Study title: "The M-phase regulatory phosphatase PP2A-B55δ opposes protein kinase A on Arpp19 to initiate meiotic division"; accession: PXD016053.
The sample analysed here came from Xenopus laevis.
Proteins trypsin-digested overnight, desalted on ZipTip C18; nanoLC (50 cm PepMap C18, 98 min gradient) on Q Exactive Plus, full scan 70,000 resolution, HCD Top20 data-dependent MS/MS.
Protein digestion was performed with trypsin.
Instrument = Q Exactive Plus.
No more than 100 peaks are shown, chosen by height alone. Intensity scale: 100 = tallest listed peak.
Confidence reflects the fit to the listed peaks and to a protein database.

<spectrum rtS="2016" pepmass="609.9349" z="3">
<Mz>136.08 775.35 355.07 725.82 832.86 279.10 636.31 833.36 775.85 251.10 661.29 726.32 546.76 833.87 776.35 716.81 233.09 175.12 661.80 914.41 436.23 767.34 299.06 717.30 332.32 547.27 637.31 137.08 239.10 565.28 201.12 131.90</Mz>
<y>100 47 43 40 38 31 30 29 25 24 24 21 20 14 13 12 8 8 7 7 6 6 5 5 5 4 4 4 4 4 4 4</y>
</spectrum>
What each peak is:
y1 175.12
y3 436.23
y5 636.31
y9^2 546.76
y11^2 661.29
y12^2 725.82
y13^2 775.35
y14^2 832.86
b2 279.10
y12-H2O^2 716.81
a2 251.10
immonium Y 136.08
immonium Y iso1 137.08
y9^2 iso1 547.27
y5 iso1 637.31
y11^2 iso1 661.80
y12-H2O^2 iso1 717.30
y12^2 iso1 726.32
y13^2 iso1 775.85
y13^2 iso2 776.35
y14^2 iso1 833.36
y14^2 iso2 833.87
Rank 1: YDVENDRQGDAEFNR
Confidence: firm, 99%
Alternative assignments: nothing close
Calculated monoisotopic mass: 1826.7820 Da | Precursor mass error: +0.5 ppm | Share of listed intensity explained: 85% | Peptide ends: one end was not made by the enzyme | Residues the ladder does not order: N5-D6, R7-D10, A11-E12, F13-N14